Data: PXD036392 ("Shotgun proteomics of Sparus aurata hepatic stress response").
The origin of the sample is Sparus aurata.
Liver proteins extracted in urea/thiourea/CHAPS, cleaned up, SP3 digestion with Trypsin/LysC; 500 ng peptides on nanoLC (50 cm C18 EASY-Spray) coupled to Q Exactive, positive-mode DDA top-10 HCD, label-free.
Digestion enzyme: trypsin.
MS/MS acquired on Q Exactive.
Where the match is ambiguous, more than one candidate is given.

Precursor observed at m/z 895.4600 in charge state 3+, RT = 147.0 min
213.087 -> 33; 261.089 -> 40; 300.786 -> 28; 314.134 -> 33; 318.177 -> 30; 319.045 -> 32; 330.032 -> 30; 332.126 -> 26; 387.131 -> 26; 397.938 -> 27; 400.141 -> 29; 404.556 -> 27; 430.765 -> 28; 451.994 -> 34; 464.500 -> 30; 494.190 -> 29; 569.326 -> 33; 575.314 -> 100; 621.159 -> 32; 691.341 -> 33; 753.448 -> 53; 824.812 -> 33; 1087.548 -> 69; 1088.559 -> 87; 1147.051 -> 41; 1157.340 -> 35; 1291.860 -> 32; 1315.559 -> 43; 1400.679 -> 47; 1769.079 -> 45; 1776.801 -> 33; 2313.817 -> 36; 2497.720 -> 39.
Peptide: LGVEAVIALMEASPDTPAC(cam)AIGLSGNK (60%); something else (40%)
Fragment ions: 314.134: int. PDT, 318.177: y3+, 332.126: int. MEA, 569.326: b6+, 575.314: y6+, 753.448: b8+, 1087.548: y11+, 1088.559: y11+ isotope, 1400.679: y14+